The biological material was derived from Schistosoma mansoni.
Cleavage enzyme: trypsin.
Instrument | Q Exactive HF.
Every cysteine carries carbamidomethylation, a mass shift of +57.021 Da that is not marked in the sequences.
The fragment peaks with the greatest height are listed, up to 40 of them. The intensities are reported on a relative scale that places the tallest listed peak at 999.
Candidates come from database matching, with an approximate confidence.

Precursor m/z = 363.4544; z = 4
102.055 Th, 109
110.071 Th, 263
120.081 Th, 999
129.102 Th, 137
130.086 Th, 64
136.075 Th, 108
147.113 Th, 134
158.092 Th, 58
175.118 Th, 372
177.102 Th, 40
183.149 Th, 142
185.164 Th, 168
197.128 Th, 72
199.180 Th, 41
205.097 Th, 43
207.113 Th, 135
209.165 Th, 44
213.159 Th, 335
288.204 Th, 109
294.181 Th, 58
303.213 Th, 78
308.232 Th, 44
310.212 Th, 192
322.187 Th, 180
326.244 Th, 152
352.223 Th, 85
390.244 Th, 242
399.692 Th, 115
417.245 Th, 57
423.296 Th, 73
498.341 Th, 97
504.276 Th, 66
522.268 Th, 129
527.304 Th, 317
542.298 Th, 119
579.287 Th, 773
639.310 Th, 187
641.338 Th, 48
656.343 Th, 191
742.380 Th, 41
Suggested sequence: VLLPIDGSEHSKR
Match confidence: 0.99
Calculated mass: 1449.7940 Da
Precursor mass error: -3.8 ppm
Matched intensity: 36%
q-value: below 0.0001
Order taken from the database: V1-L2, I5-S8
What each peak is:
- 175.12: y1
- 213.16: b2
- 527.30: y4
- 110.07: immonium H
- 390.24: y3
- 656.34: y5
- 185.16: a2
- 326.24: b3
- 102.06: immonium E
- 303.21: y2
- 423.30: b4
- 158.09: y1-17
- 308.23: b3-18